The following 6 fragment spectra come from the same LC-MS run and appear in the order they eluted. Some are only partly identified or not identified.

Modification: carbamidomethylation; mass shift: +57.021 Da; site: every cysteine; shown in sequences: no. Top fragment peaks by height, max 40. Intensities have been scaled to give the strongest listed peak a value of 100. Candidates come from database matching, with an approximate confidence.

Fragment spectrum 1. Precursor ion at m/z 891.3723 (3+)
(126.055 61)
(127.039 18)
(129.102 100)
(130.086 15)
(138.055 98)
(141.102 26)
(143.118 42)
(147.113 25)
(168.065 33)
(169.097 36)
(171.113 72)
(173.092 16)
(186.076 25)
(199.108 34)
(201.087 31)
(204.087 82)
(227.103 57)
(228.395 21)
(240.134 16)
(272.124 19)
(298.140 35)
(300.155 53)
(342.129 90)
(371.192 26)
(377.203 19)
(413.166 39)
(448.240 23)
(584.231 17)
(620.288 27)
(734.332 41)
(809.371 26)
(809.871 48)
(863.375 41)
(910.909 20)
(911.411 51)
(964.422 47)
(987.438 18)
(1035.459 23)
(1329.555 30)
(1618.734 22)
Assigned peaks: none made
Match: no peptide assigned
Measured neutral mass: 2671.095 Da

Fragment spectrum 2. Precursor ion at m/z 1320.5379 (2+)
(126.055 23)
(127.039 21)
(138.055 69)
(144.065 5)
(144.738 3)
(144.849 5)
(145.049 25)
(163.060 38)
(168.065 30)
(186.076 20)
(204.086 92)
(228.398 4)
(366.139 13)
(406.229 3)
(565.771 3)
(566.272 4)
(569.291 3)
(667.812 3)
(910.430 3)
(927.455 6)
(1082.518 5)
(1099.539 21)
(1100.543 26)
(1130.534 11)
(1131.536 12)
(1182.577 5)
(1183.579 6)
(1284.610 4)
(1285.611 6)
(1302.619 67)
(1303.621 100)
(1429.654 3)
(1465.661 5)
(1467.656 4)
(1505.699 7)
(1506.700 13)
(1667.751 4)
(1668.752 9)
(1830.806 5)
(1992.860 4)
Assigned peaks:
m/z 406.23: y4
m/z 569.29: y5 +Y
m/z 927.46: y8 +PFN
m/z 910.43: y8-17
m/z 138.06: oxonium HexNAc fragment
m/z 144.07: oxonium HexNAc fragment
m/z 168.07: oxonium HexNAc-2H2O
m/z 186.08: oxonium HexNAc-H2O
m/z 204.09: oxonium HexNAc
m/z 366.14: oxonium HexHexNAc
m/z 1099.54: Y0
m/z 1302.62: Y1
m/z 1505.70: Y2
m/z 1667.75: Y3
m/z 1100.54: Y0 iso1
m/z 1303.62: Y1 iso1
m/z 1506.70: Y2 iso1
Match: ATPFN(+1540.53)YTTGK
Est. probability: 90%
Formula: C108H170N14O61 | Bond coverage: 3 of 9 | Measured neutral mass: 2639.061 Da

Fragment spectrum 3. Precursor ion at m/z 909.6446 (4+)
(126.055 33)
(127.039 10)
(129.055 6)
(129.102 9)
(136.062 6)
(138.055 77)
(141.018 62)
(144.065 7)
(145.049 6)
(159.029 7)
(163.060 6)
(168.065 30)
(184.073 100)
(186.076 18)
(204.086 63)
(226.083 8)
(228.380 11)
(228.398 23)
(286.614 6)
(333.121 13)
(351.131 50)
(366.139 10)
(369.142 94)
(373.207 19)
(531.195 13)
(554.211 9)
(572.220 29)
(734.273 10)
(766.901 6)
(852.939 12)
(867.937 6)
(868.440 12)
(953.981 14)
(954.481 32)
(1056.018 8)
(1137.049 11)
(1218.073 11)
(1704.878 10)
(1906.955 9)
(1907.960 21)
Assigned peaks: none made
Match: not identified
Measured neutral mass: 3634.549 Da

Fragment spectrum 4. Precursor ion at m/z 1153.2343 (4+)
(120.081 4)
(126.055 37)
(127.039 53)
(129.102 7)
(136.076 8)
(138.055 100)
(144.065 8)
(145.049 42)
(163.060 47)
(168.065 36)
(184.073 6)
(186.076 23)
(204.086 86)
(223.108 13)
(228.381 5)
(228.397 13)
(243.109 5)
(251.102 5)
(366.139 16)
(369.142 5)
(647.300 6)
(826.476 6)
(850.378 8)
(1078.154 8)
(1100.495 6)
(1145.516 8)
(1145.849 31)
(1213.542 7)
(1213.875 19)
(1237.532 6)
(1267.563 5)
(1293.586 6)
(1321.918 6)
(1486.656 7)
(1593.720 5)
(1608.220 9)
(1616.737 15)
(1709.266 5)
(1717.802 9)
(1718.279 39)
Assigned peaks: none made
Match: none found
Measured neutral mass: 4608.908 Da

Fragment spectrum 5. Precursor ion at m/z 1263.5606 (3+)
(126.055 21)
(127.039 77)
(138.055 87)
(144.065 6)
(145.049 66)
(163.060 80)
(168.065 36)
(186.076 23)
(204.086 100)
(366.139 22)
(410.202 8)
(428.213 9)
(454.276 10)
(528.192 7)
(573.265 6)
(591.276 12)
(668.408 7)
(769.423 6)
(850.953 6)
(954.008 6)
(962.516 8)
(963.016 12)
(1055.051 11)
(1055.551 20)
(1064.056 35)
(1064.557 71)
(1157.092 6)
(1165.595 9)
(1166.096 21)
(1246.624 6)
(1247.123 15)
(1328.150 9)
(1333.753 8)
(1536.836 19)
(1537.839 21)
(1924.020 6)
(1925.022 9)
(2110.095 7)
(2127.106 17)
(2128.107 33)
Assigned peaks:
m/z 454.28: y4
m/z 668.41: y6 +TL
m/z 1333.75: y12
m/z 428.21: b4
m/z 591.28: b5 +Y
m/z 410.20: b4-18
m/z 573.27: b5-18
m/z 138.06: oxonium HexNAc fragment
m/z 144.07: oxonium HexNAc fragment
m/z 168.07: oxonium HexNAc-2H2O
m/z 186.08: oxonium HexNAc-H2O
m/z 204.09: oxonium HexNAc
m/z 366.14: oxonium HexHexNAc
m/z 528.19: oxonium Hex2HexNAc
m/z 962.52: Y0(2+)
m/z 1064.06: Y1(2+)
m/z 1165.60: Y2(2+)
m/z 1246.62: Y3(2+)
m/z 1924.02: Y0
m/z 2127.11: Y1
m/z 963.02: Y0(2+) iso1
m/z 1064.56: Y1(2+) iso1
m/z 1166.10: Y2(2+) iso1
m/z 1247.12: Y3(2+) iso1
m/z 1925.02: Y0 iso1
m/z 2128.11: Y1 iso1
Match: EGIQYPNQVN(+1864.63)LTLHLGK
Est. probability: 90%
Formula: C156H254N26O81 | Bond coverage: 4 of 16 | Measured neutral mass: 3787.660 Da

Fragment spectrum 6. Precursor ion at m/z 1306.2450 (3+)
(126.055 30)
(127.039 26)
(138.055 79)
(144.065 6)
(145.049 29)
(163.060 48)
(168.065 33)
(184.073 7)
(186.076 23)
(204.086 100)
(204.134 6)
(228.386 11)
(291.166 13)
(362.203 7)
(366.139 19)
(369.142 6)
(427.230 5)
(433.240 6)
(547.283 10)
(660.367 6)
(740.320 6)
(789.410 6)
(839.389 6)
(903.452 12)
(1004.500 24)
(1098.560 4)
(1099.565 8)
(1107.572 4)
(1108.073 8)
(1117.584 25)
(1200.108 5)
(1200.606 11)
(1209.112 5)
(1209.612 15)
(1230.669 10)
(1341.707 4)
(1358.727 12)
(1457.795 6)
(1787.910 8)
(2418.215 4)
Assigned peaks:
m/z 204.13: y2 +GK
m/z 291.17: y3 +S
m/z 362.20: y4 +A
m/z 433.24: y5 +A
m/z 547.28: y6 +N
m/z 660.37: y7 +L
m/z 789.41: y8 +E
m/z 903.45: y9 +N
m/z 1004.50: y10 +T
m/z 1117.58: y11 +L
m/z 1230.67: y12 +I
m/z 1358.73: y13 +Q
m/z 1457.80: y14 +V
m/z 1787.91: y17 +SNE
m/z 427.23: b4
m/z 1099.57: y11-18
m/z 1341.71: y13-17
m/z 740.32: b7-17
m/z 839.39: b8-17
m/z 138.06: oxonium HexNAc fragment
m/z 144.07: oxonium HexNAc fragment
m/z 168.07: oxonium HexNAc-2H2O
m/z 186.08: oxonium HexNAc-H2O
m/z 204.09: oxonium HexNAc
m/z 366.14: oxonium HexHexNAc
m/z 1107.57: Y0(2+)
m/z 1209.11: Y1(2+)
m/z 1108.07: Y0(2+) iso1
m/z 1209.61: Y1(2+) iso1
Match: QAN(+1702.58)ISNEVQILTNELNAASGK
Est. probability: 90%
Formula: C156H262N30O85 | Bond coverage: 14 of 20 | Measured neutral mass: 3915.713 Da

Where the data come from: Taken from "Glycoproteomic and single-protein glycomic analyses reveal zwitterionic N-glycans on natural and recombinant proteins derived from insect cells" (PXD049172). Species in the dataset: Spodoptera frugiperda and Trichoplusia ni. Sample conditions: strain: Sf9; material: whole cell lysate; medium: IPL-41 medium without additives; time: 4 days; extract: tryptic glycopeptides, IP-HILIC enriched; fraction: IP-HILIC fraction 35. Enzymatic digestion was performed using trypsin. The instrument was Orbitrap Exploris 480.